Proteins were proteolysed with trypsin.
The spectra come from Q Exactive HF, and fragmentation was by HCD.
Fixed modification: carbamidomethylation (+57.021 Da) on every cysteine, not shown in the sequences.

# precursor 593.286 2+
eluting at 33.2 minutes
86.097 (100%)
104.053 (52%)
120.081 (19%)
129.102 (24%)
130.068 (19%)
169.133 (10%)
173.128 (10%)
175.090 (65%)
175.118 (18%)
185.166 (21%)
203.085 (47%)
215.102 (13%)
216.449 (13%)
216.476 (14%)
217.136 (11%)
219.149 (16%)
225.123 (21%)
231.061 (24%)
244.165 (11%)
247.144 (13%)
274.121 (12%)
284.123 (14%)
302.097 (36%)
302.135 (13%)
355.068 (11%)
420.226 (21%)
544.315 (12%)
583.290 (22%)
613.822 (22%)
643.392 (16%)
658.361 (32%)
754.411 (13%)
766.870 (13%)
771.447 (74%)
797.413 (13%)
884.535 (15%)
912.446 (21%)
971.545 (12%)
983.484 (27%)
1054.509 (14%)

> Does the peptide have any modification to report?
No, there is none to report.

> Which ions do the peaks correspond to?
- 420.226: y3
- 583.290: y4
- 797.413: y6
- 912.446: y7
- 983.484: y8
- 203.085: b2
- 274.121: b3
- 129.102: y1-H2O
- 175.090: a2
- 86.097: immonium L/I
- 104.053: immonium M

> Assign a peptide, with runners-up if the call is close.
  MAADTLYCLK | 99%
Looks chimeric with: VDSILNLQQR, 2+, precursor 593.33. Ions: y1 175.118, b2 215.102, b3 302.135, y4 544.315, y5 658.361, y6 771.447